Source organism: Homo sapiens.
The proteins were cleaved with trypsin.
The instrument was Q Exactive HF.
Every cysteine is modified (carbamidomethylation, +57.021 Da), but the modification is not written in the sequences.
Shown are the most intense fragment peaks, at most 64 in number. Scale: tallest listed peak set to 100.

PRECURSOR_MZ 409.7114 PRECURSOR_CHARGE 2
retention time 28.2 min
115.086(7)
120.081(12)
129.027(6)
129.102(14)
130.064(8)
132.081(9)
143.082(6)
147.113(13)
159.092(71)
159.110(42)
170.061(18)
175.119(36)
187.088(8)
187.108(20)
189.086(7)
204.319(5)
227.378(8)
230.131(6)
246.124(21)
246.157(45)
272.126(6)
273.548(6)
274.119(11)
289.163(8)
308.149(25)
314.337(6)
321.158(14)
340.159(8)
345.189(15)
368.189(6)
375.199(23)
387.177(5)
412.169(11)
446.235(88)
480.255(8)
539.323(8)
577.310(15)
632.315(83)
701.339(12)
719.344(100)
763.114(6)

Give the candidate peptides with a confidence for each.
VSWAEAR (confidence 99%)

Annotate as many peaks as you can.
159.092 [imm W]; 175.119 [y1]; 187.108 [b2]; 246.124 [int(SW-CO)]; 246.157 [y2]; 272.126 [int(AEA)]; 274.119 [int(SW)]; 308.149 [y5-NH3(2+)]; 345.189 [a3]; 375.199 [y3]; 446.235 [y4]; 632.315 [y5]; 701.339 [y6-H2O]; 719.344 [y6]